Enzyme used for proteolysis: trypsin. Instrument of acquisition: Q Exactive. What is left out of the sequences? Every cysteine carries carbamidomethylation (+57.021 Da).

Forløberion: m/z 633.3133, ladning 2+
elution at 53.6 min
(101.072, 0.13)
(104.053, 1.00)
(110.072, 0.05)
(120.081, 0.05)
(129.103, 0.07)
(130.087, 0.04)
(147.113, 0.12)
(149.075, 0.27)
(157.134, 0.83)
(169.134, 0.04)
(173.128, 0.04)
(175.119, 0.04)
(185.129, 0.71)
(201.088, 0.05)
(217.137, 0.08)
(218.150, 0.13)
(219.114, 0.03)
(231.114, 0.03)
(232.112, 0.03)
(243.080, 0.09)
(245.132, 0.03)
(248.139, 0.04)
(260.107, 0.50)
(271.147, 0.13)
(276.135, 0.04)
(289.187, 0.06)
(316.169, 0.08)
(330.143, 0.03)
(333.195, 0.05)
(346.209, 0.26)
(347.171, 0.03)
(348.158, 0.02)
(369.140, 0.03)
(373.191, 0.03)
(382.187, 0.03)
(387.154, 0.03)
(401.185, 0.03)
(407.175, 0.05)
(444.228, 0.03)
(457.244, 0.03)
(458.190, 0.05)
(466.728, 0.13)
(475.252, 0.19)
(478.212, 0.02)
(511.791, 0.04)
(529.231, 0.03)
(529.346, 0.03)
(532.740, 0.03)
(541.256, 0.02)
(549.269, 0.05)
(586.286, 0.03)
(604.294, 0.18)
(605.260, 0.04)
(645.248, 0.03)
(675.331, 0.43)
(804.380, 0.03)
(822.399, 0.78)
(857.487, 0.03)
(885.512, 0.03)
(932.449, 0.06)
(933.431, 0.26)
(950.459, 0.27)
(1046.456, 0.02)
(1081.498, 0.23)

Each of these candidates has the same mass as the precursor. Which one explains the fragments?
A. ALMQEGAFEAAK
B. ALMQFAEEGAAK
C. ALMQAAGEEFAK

ALMQFAEEGAAK, choice B.

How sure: 0.99
Ions assigned:
imm Q: 101.072
imm M: 104.053
imm F: 120.081
y1-H2O: 129.103
y1-NH3: 130.087
y1: 147.113
a2: 157.134
b2: 185.129
int. AE: 201.088
int. LM-CO: 217.137
y2: 218.150
int. FA: 219.114
int. MQ-CO: 232.112
int. LM: 245.132
int. QF-CO: 248.139
int. MQ: 260.107
int. QF: 276.135
y3: 289.187
b3: 316.169
int. FAE-H2O: 330.143
y4: 346.209
int. QFA: 347.171
int. FAE: 348.158
int. LMQ: 373.191
int. AEEG: 387.154
int. MQF: 407.175
b4: 444.228
y5-H2O: 457.244
y9-H2O^2: 466.728
y5: 475.252
int. MQFA: 478.212
y10-NH3^2: 532.740
y10^2: 541.256
y6-H2O: 586.286
y6: 604.294
y7: 675.331
y8: 822.399
y9-H2O: 932.449
y9-NH3: 933.431
y9: 950.459
y10: 1081.498